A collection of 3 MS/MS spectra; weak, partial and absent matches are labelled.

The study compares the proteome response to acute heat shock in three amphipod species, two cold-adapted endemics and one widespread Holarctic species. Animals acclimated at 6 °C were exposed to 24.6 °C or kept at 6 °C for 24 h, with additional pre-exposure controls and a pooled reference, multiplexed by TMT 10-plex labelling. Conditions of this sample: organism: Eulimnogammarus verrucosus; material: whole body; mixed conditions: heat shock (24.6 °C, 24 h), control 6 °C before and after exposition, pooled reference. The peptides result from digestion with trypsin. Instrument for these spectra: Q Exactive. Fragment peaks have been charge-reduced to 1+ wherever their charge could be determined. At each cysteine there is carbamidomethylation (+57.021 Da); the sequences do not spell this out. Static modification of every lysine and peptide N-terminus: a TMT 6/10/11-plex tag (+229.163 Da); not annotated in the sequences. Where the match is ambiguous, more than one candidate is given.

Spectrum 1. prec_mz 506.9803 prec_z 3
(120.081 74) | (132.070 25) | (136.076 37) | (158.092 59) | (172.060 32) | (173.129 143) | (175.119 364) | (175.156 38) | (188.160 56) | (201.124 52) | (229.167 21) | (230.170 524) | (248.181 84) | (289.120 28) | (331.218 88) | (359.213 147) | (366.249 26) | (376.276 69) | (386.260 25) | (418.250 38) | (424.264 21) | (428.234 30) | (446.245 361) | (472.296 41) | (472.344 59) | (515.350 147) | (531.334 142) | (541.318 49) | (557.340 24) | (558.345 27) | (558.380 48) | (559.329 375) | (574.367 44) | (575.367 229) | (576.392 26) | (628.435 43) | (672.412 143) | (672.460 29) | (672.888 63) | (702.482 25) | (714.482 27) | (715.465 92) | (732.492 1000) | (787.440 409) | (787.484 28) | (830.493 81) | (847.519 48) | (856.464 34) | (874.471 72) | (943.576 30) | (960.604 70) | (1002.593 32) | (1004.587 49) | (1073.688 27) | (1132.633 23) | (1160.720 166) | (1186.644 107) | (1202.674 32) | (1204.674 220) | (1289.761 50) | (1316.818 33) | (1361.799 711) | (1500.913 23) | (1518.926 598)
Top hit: ESILDSLKR
ID confidence: 99%
Next best: none close
Monoisotopic mass: 1517.9183 Da
Precursor error: +0.5 ppm
Ions assigned: y1-NH3 (158.092), internal SI-CO (173.129), y1 (175.119), internal SI (201.124), intact tag (230.170), a1 (331.218), b1 (359.213), a2 (418.250), y5^2 (424.264), b2-H2O (428.234), b2 (446.245), y6-NH3^2 (472.296), y2-NH3 (515.350), a3 (531.334), b3-H2O (541.318), internal SLK (558.380), b3 (559.329), y3-NH3 (628.435), b4 (672.412), y4-H2O (714.482), y4-NH3 (715.465), y4 (732.492), b5 (787.440), y5-NH3 (830.493), y5 (847.519), b6-H2O (856.464), b6 (874.471), y6-NH3 (943.576), y6 (960.604), y7 (1073.688), y8 (1160.720), precursor (1518.926)

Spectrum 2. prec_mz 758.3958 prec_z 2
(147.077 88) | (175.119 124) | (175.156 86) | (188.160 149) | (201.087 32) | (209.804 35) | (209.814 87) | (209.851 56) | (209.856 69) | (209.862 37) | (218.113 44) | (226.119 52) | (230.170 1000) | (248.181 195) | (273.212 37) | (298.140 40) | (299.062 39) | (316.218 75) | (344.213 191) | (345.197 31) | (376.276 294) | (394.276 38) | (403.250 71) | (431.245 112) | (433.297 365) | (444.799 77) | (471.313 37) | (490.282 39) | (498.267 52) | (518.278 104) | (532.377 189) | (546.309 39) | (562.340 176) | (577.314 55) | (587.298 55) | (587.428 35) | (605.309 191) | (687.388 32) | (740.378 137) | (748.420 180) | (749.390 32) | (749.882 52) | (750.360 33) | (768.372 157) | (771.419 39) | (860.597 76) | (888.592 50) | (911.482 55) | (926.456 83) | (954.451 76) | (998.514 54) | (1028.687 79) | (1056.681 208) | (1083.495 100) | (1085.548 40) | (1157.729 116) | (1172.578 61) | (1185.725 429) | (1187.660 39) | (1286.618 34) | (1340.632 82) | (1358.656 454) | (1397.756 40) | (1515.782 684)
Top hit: NSSSYWEGK
ID confidence: 99%
Next best: none close
Monoisotopic mass: 1514.7771 Da
Precursor error: -0.0 ppm
Ions assigned: intact tag (230.170), a1 (316.218), b1 (344.213), y1 (376.276), a2 (403.250), b2 (431.245), y2 (433.297), a3 (490.282), b3 (518.278), y3 (562.340), a4 (577.314), b4-H2O (587.298), b4 (605.309), a5 (740.378), y4 (748.420), precursor-H2O^2 (749.390), precursor-NH3^2 (749.882), b5-H2O (750.360), b5 (768.372), y5 (911.482), a6 (926.456), b6 (954.451), y6 (998.514), b7 (1083.495), y7 (1085.548), y8 (1172.578), precursor (1515.782)

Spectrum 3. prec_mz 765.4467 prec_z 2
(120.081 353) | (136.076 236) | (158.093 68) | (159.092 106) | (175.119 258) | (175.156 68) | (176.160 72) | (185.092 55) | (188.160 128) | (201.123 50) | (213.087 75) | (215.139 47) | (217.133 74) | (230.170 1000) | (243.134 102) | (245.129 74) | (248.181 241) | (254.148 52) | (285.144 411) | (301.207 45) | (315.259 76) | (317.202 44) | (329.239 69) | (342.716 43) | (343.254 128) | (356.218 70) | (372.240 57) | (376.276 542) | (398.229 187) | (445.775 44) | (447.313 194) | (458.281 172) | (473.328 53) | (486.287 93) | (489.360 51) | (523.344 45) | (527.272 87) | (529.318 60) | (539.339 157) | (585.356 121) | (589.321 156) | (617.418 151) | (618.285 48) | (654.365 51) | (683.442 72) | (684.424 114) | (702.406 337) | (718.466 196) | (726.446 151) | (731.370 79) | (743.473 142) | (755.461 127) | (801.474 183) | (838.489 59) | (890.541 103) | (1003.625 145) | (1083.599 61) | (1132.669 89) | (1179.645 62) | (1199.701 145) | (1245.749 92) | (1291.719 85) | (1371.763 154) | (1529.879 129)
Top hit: no reliable match